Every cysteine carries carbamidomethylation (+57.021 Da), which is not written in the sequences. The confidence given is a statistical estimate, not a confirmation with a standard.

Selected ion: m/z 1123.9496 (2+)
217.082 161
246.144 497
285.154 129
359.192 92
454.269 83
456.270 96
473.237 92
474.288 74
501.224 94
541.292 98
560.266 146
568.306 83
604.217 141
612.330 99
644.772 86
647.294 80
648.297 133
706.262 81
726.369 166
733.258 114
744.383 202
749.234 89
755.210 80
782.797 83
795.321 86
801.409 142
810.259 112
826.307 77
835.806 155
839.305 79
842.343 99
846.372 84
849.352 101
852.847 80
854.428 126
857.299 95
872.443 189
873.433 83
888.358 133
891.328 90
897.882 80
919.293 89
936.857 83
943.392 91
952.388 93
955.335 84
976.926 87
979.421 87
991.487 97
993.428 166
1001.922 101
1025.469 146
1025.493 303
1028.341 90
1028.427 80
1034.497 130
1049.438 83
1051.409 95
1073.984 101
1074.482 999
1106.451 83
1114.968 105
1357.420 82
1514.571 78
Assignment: ITGLSSGGAGAS[+79.9663]DDEDSSEGQVQ [75%]; ITGLSSGGAGASDDEDS[+79.9663]SEGQVQ [10%]; other [15%]
Organism: Homo sapiens | Observed mass: 2245.885 Da
Peak annotations for the first candidate: y2 (246.144) | b9 (744.383) | b11 (872.443) | b9-H2O (726.369) | y5 (560.266) | b10 (801.409) | int GQV (285.154) | b11-H2O (854.428) | y8 (849.352) | b6-H2O (541.292) | int TGLS (359.192) | b5-H2O (454.269) | y12-H2O (1357.420) | y6 (647.294)

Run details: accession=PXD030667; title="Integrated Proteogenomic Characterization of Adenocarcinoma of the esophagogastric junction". The sample was obtained from Homo sapiens. The protein sample was treated with trypsin for digestion. Instrument: autoflex.